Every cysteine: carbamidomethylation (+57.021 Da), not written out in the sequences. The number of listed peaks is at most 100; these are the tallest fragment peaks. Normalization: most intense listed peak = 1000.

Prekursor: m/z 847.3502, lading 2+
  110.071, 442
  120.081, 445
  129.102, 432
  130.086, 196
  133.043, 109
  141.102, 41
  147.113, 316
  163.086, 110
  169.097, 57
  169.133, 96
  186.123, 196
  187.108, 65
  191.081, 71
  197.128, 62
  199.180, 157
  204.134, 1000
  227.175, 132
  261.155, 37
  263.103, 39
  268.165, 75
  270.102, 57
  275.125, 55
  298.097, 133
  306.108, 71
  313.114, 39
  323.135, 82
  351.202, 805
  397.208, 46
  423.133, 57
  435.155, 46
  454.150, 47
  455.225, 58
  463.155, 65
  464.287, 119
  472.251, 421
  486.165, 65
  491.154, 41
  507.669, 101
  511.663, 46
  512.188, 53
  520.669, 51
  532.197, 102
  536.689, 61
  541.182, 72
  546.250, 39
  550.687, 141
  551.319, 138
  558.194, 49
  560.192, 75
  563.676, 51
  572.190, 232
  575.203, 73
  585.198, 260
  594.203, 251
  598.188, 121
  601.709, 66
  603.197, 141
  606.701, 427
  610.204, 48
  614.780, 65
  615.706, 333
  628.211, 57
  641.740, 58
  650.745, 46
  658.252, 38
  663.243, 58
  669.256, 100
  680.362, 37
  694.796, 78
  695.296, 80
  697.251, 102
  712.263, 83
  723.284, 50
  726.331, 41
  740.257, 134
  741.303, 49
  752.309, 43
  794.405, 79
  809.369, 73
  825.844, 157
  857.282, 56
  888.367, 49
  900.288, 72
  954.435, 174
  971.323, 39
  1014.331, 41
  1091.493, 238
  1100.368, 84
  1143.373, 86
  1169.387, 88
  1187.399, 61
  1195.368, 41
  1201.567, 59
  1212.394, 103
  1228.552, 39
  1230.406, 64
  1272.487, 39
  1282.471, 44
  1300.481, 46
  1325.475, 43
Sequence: [Carbamyl]-FDCHHCNESLFGK (very high)
Modified residues: carbamylation on the N-terminus
Formula: C71H100N22O23S2
Bonds covered: 12 of 12
Protein: Four and a half LIM domains protein 2 (FHL2, Q14192)
Observed mass: 1692.686 Da
Order not shown by the fragments: none
Peak labels: 110.071 is H immonium, 120.081 is F immonium, 129.102 is y1-H2O, 130.086 is y1-NH3, 133.043 is C(cam) immonium, 147.113 is y1, 163.086 is a1, 186.123 is y2-H2O, 187.108 is y2-NH3, 191.081 is b1, 204.134 is y2, 270.102 is internal CH-CO, 275.125 is internal HH, 298.097 is internal CH, 306.108 is b2, 351.202 is y3, 435.155 is internal CHH, 464.287 is y4, 491.154 is internal CNES, 507.669 is b7++, 541.182 is internal HCNE, 546.250 is y9++, 551.319 is y5, 563.676 is b8-NH3++, 572.190 is b8++, 575.203 is a4, 603.197 is b4, 606.701 is b9-H2O++, 614.780 is y10++, 615.706 is b9++, 663.243 is b10-H2O++, 680.362 is y6, 694.796 is y11++, 695.296 is y11++ M+1, 712.263 is a5, 740.257 is b5, 752.309 is y12++, 794.405 is y7, 900.288 is b6, 954.435 is y8, 1014.331 is b7, 1091.493 is y9, 1143.373 is b8, 1212.394 is b9-H2O, 1228.552 is y10, 1230.406 is b9, 1325.475 is b10-H2O

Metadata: Organism: Homo sapiens. Conditions of this sample: clinical group: histologically normal; time: adult; material: heart; extract: basic reversed-phase peptide fractionation; method: basic reversed-phase fractionation, LTQ Orbitrap Velos; fraction: 02. Digestion enzyme: trypsin. Fragmented by HCD.